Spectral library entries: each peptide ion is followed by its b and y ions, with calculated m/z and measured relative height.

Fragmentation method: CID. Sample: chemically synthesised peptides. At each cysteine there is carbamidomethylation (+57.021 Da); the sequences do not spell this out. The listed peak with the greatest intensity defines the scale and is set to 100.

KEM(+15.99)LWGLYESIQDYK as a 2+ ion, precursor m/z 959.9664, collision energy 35
310.176 22 y2
425.203 16 y3
518.264 6 b4
519.260 3 b8++
553.262 16 y4
666.346 12 y5
704.344 25 b5
747.869 3 b12++
753.378 47 y6
757.880 3 y12++
761.365 3 b6
805.382 6 b13++
831.398 9 y13++
874.449 41 b7
882.420 38 y7
886.914 28 b14++
895.919 22 y14++
1037.512 19 b8
1045.484 66 y8
1158.568 19 y9
1166.555 34 b9
1215.589 100 y10
1253.587 9 b10
1366.671 22 b11
1401.668 28 y11
1494.730 12 b12
1514.753 9 y12
1609.757 81 b13
1661.788 19 y13
1772.820 12 b14
1790.831 9 y14

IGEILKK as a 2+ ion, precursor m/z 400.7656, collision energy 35
147.113 13 y1
171.113 19 b2
275.208 7 y2
300.155 24 b3
315.713 6 y5++
344.224 28 y6++
388.292 22 y3
413.239 14 b4
501.376 30 y4
526.324 13 b5
630.419 37 y5
654.419 7 b6
687.440 100 y6

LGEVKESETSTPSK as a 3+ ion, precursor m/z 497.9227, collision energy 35
171.113 14 b2
300.155 10 b3
310.666 9 y6++
331.198 12 y3
372.200 2 b7++
399.224 9 b4
418.703 2 y8++
432.245 12 y4
436.722 13 b8++
483.225 2 y9++
487.245 16 b9++
519.277 24 y5
527.319 1 b5
530.761 3 b10++
547.272 15 y10++
581.285 2 b11++
596.806 39 y11++
620.325 33 y6
656.361 3 b6
661.328 81 y12++
673.328 2 b13++
689.838 100 y13++
743.393 3 b7
749.368 3 y7
872.436 10 b8
965.442 1 y9
973.484 2 b9

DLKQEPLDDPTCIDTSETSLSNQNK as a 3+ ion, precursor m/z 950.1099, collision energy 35
357.213 3 b3
389.214 7 y3
446.230 2 y8++
470.243 1 b8++
485.272 7 b4
503.257 34 y4
527.756 3 b9++
554.267 1 y10++
576.283 2 b10++
590.289 77 y5
604.791 4 y11++
614.314 33 b5
626.806 6 b11++
662.305 4 y12++
703.373 41 y6
706.822 14 b12++
711.367 7 b6
718.847 5 y13++
763.364 25 b13++
790.405 65 y7
798.862 6 y14++
820.877 15 b14++
824.451 17 b7
849.386 5 y15++
871.401 39 b15++
891.453 73 y8
897.912 75 y16++
914.917 35 b16++
939.478 54 b8
955.426 3 y17++
979.438 35 b17++
1012.939 13 y18++
1020.496 52 y9
1029.962 63 b18++
1054.505 55 b9
1069.481 7 y19++
1073.478 33 b19++
1107.528 41 y10
1118.008 100 y20++
1130.020 87 b20++
1151.558 2 b10
1173.536 60 b21++
1182.529 9 y21++
1208.575 32 y11
1230.558 18 b22++
1246.558 12 y22++
1252.606 15 b11
1294.587 31 b23++
1310.606 9 y23++
1323.602 54 y12
1351.609 24 b24++
1367.148 2 y24++
1412.636 9 b12
1436.686 12 y13
1525.720 12 b13
1596.717 3 y14
1640.747 5 b14
1697.765 1 y15
1741.795 2 b15
1794.817 1 y16

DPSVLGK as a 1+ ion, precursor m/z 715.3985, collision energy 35
317.218 5 y3
399.187 2 b4
416.287 2 y4
503.319 3 y5
512.271 8 b5
569.293 5 b6
600.372 100 y6

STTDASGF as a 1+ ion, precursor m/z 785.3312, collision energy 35
290.135 1 b3
310.140 6 y3
381.177 15 y4
405.162 20 b4
476.199 69 b5
496.204 23 y5
563.231 100 b6
597.251 62 y6
620.252 72 b7
698.299 3 y7

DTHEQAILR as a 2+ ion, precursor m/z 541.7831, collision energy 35
175.119 4 y1
288.203 9 y2
354.141 7 b3
401.287 6 y3
433.746 100 y7++
454.727 2 b8++
472.324 13 y4
483.183 12 b4
484.270 74 y8++
600.383 20 y5
611.242 5 b5
682.279 5 b6
729.425 33 y6
795.363 7 b7
866.484 3 y7
908.447 5 b8

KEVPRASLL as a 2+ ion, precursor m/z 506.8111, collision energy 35
245.186 2 y2
258.145 7 b2
341.206 2 b6++
357.213 18 b3
384.722 3 b7++
441.264 32 b8++
559.356 3 y5
610.367 2 b5
656.409 100 y6
681.404 1 b6
755.477 70 y7
768.436 2 b7
881.520 6 b8
884.520 88 y8

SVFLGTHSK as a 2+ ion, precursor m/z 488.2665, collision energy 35
147.113 2 y1
187.108 17 b2
234.145 7 y2
334.176 34 b3
371.204 4 y3
395.216 100 y7++
444.751 4 y8++
447.260 9 b4
472.251 10 y4
529.273 71 y5
642.357 36 y6
742.388 6 b7
789.425 72 y7
829.420 6 b8